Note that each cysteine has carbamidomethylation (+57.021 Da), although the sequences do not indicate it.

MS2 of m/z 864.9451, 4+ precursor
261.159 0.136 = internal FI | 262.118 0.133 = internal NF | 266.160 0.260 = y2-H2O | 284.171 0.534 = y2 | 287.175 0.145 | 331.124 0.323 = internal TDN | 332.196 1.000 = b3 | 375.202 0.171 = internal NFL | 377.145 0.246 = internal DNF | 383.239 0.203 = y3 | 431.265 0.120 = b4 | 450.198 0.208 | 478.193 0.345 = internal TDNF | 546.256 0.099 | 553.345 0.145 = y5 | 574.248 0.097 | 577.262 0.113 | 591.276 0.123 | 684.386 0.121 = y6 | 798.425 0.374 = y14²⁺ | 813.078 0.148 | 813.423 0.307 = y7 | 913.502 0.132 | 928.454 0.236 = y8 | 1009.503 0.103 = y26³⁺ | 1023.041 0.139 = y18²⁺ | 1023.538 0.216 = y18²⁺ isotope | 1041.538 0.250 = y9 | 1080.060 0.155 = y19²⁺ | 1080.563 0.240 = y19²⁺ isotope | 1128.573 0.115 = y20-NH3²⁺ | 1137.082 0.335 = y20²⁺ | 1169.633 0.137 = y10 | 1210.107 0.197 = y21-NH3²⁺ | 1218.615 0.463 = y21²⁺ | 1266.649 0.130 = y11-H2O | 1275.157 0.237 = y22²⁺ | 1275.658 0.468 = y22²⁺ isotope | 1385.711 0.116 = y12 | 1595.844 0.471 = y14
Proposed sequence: AFIVTDNFLYNNGYTKPITDKLDEMGIVHK
Confidence in the match: 0.99
Mods: none
Calculated monoisotopic mass: 3455.7435 Da
Precursor mass error: +2.2 ppm
Share of listed intensity explained: 89%
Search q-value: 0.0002
Protein match: Aldehyde-alcohol dehydrogenase (Cthe_0423, A3DCI2)
Protein positions: 489-518
Order taken from the database: A1-I3, T5-F8, G13-K16, P17-I18, T19-D20, G26-I27, H29-K30

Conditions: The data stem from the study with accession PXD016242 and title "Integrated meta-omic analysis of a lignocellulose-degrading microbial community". Conditions of this sample: organism: SEM1b microbial consortium (Ruminiclostridium thermocellum, Coprothermobacter proteolyticus, Methanothermobacter thermautotrophicus and others); material: cells from culture; medium: spruce cellulose medium; time: 13 h. Proteolysis: trypsin. Note that the data were acquired on Q Exactive with HCD fragmentation.